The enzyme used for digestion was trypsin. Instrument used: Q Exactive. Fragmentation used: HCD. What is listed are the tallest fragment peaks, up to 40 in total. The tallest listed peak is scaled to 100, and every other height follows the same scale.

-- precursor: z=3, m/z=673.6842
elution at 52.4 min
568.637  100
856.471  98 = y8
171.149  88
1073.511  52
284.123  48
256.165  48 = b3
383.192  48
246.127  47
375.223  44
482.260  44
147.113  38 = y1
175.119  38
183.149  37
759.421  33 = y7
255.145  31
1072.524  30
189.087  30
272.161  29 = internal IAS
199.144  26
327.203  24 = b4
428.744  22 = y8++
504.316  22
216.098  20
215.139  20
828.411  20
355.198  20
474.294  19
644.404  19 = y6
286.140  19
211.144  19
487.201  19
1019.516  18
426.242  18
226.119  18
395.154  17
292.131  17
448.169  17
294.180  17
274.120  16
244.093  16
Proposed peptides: {"AAIASYQGSVSQPDGVVIEK": "good, 90%"}
Error: -0.6 ppm
Intensity explained: 24%
Bond coverage: 6 of 19
Neutral mass: 2018.031 Da
Order taken from the database: A1-I3, S5-Q12, G15-E19